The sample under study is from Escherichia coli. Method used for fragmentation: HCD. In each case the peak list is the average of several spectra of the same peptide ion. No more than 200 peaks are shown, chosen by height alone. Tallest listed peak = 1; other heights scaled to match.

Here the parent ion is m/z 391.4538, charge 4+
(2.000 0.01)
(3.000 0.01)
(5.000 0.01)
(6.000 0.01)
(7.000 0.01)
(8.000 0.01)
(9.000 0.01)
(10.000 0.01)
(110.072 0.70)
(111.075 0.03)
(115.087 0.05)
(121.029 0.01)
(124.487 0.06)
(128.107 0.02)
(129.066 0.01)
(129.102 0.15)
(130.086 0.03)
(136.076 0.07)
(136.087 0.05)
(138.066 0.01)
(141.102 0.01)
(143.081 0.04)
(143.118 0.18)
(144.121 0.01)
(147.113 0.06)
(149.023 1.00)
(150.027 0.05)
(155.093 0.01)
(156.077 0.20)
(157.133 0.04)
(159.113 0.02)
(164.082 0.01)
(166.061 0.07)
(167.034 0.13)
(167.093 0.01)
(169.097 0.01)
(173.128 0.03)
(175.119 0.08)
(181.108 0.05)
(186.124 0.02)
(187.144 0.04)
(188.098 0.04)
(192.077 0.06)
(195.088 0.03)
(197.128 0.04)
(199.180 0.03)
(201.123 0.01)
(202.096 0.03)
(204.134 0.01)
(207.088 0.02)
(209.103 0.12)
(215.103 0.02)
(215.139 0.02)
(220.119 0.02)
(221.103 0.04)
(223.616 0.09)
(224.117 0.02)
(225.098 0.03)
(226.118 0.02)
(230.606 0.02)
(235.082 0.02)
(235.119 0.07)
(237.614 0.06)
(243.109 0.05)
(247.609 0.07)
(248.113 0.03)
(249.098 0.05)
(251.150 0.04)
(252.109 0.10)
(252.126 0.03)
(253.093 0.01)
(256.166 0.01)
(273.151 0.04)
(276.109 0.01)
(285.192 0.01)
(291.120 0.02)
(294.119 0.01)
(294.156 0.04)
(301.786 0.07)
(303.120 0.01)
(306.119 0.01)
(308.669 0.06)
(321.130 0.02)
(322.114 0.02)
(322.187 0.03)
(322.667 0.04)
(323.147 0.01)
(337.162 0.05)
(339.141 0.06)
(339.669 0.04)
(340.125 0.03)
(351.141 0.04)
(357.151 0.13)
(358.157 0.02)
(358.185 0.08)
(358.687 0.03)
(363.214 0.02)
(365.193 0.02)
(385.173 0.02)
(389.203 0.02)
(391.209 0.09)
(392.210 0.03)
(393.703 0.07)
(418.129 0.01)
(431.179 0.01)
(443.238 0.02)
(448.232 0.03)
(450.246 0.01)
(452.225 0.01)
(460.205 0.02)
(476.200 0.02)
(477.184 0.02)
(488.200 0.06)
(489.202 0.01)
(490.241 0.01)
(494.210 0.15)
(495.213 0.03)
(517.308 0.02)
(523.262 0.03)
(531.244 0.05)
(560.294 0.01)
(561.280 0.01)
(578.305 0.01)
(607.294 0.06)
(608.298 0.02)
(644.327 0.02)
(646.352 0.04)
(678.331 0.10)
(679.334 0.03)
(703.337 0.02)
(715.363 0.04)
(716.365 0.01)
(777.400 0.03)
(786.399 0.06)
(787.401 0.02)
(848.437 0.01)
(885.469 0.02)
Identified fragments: 110.07 Imm-H, 111.08 Imm-H M+1, 138.07 y1-H2O, 156.08 y1, 181.11 a2, 209.10 b2, 225.10 y2-H2O, 237.61 b4++, 243.11 y2, 247.61 y4++, 248.11 y4++ M+1, 256.17 int(IAA), 322.19 int(ALH), 322.67 b6++, 323.15 int(QHG), 337.16 b3, 339.14 y3-H2O, 339.67 y6++, 340.13 y3-NH3, 357.15 y3, 358.16 y3 M+1, 358.19 b7++, 358.69 b7++ M+1, 365.19 int(LHN), 389.20 y7++, 393.70 b8++, 443.24 b9++, 452.23 int(LHNS), 460.21 int(HQHG), 476.20 y4-H2O, 477.18 y4-NH3, 494.21 y4, 495.21 y4 M+1, 531.24 b5, 607.29 y5, 608.30 y5 M+1, 644.33 b6, 678.33 y6, 679.33 y6 M+1, 715.36 b7, 716.37 b7 M+1, 777.40 y7, 786.40 b8, 787.40 b8 M+1, 848.44 y8, 885.47 b9
Sequence: AHQHGIAAVALHNSH (very strong, 99%)
PTMs: none
Molecular formula: C67H103N25O19
Intensity explained: 41%
Organism: Escherichia coli